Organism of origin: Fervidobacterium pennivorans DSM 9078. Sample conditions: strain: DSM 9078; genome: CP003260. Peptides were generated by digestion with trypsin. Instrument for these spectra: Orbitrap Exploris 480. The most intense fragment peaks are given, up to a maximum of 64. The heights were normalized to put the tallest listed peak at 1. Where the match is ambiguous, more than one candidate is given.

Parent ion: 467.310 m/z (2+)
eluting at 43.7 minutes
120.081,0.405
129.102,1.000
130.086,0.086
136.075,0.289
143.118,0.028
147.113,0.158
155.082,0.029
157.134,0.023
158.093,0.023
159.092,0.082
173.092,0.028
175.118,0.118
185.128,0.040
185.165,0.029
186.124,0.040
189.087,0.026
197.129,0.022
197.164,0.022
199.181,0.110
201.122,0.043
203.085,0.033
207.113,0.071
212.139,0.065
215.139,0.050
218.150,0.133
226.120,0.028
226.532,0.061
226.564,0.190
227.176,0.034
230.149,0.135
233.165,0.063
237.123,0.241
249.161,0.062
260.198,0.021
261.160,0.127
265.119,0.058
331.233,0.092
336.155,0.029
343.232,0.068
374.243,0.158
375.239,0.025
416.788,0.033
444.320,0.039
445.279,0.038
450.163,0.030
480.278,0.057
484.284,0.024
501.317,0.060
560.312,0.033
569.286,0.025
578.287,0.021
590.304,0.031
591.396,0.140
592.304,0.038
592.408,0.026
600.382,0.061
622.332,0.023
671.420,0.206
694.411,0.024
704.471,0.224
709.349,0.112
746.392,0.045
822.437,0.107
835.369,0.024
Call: TKIFLIAK
How sure: high, 99%
Modified residues: none
Monoisotopic mass: 932.6059 Da
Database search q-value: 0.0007
Protein's organism: Fervidobacterium pennivorans
Order not fixed by the main ion series: none
Peak labels:
* 120.08 = imm(F)
* 129.10 = y(1)-H2O
* 130.09 = y(1)-NH3
* 147.11 = y(1)
* 201.12 = y(2)-NH3
* 212.14 = b(2)-H2O
* 218.15 = y(2)
* 230.15 = b(2)
* 331.23 = y(3)
* 343.23 = b(3)
* 374.24 = internal IFL
* 416.79 = y(7) 2+
* 444.32 = y(4)
* 445.28 = internal FLIA
* 591.40 = y(5)
* 704.47 = y(6)
Probably co-isolated: TYAVINVR/2 at m/z 468.27, with y(1) 175.12, b(2) 265.12, b(3) 336.16, y(4) 501.32, y(5) 600.38, y(6) 671.42